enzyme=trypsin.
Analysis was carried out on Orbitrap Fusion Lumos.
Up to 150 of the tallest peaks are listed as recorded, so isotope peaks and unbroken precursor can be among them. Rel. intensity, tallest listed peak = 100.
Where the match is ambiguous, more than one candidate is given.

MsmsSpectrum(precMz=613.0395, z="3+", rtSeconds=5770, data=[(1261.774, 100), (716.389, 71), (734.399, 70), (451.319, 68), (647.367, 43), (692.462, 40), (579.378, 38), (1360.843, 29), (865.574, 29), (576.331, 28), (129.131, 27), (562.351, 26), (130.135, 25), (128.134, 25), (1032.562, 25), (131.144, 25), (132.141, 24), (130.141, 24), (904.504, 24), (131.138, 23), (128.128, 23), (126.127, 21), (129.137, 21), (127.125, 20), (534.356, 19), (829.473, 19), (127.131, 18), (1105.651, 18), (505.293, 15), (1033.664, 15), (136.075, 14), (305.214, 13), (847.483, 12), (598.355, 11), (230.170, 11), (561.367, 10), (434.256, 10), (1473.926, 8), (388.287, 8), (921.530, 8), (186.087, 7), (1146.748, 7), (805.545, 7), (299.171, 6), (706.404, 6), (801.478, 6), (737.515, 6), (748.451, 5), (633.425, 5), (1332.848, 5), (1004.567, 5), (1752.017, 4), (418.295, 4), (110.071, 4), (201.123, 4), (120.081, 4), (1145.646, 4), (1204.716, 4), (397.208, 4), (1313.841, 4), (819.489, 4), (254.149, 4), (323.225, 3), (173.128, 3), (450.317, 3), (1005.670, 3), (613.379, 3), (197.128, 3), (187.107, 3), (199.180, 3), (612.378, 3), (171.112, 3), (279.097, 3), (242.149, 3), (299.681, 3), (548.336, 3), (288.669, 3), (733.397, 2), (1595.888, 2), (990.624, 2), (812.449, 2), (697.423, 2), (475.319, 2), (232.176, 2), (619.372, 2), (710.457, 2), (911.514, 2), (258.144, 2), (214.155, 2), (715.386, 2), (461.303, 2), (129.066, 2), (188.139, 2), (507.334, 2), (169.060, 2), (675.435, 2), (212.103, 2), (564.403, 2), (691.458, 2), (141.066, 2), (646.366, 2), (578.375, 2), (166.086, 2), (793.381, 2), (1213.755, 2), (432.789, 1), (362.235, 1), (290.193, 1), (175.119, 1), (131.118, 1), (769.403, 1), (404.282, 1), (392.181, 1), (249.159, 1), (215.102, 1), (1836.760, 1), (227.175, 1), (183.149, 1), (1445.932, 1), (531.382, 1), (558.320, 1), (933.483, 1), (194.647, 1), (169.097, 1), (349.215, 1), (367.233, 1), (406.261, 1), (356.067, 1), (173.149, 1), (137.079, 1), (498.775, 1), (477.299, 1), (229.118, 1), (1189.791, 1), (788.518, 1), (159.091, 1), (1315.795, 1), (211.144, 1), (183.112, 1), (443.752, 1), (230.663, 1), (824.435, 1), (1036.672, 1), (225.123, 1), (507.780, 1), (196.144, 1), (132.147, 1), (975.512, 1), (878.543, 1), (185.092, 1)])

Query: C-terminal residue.
Lysine, written K.

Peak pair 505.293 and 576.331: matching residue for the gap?
For a gap of 71.038, the match is alanine (A), with residue mass 71.037.

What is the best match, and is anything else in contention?
#1 (+304.21)-EAAASLGQILQK(+304.21), firm

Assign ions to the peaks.
126.127	tag reporter
127.125	tag reporter
127.131	tag reporter
128.128	tag reporter
128.134	tag reporter
129.131	tag reporter
129.137	tag reporter
130.135	tag reporter
130.141	tag reporter
131.138	tag reporter
131.144	tag reporter
132.141	tag reporter
132.147	tag reporter
171.112	internal LG
173.128	internal SL-CO
183.112	internal SL-H2O
186.087	internal GQ
199.180	internal IL-CO
201.123	internal SL
214.155	internal QI-CO
227.175	internal IL
242.149	internal QI
258.144	internal SLG
290.193	y2^2
299.171	internal LGQ
305.214	whole tag
406.261	a1
434.256	b1
451.319	y1
477.299	a2
505.293	b2
548.336	a3
558.320	b3-H2O
561.367	y2-H2O
562.351	y2-NH3
576.331	b3
579.378	y2
619.372	a4
647.367	b4
675.435	y3-NH3
692.462	y3
706.404	a5
716.389	b5-H2O
734.399	b5
788.518	y4-NH3
805.545	y4
819.489	a6
829.473	b6-H2O
847.483	b6
904.504	b7
990.624	y6
1004.567	a8
1032.562	b8
1145.646	b9
1261.774	y9
1315.795	y10-NH3

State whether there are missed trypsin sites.
No, none.

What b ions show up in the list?
b1, b2, b3, b4, b5, b6, b7, b8 and b9.